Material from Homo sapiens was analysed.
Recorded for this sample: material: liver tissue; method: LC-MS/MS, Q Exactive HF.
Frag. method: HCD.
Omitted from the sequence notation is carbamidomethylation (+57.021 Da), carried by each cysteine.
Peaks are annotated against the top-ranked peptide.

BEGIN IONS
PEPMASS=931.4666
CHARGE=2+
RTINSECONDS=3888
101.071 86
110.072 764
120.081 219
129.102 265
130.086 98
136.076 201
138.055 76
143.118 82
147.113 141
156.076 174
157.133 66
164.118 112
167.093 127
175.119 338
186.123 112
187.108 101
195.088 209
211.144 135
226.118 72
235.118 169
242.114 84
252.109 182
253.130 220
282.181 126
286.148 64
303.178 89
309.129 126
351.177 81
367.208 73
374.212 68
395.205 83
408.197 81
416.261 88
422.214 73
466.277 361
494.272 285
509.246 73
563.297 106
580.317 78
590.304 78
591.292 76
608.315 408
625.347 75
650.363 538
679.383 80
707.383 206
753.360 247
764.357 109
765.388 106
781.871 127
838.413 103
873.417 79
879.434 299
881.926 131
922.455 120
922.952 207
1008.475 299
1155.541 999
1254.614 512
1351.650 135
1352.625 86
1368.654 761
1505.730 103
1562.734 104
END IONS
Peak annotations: 175.119 y1 +R; 303.178 y2 +Q; 416.261 y3 +L; 650.363 y5 +SF; 765.388 y6 +D; 879.434 y7 +N; 1008.475 y8 +E; 1155.541 y9 +F; 1254.614 y10 +V; 1368.654 y11 +N; 753.360 y12++ +H; 1562.734 y13 +G; 781.871 y13++; 838.413 y14++ +L; 881.926 y15++ +S; 187.108 b2 +VS; 494.272 b5 +LGH; 608.315 b6 +N; 707.383 b7 +V; 286.148 y2-NH3; 873.417 y15-NH3++; 282.181 b3-H2O; 590.304 b6-H2O; 591.292 b6-NH3; 466.277 a5; 580.317 a6; 922.455 prec-H2O++; 922.952 prec-NH3++; 167.093 internal GH-CO; 195.088 internal GH; 252.109 internal HN; 309.129 internal GHN; 351.177 internal HNV; 395.205 internal SLGH; 408.197 internal GHNV; 422.214 internal LGHN; 101.071 imm Q; 110.072 imm H; 120.081 imm F
Peptide: VSLGHNVFENDSFLQR
Certainty: 99%
Calculated mass: 1860.9119 Da
Precursor error: +3.6 ppm
Bonds covered: 14 of 15
Species: Homo sapiens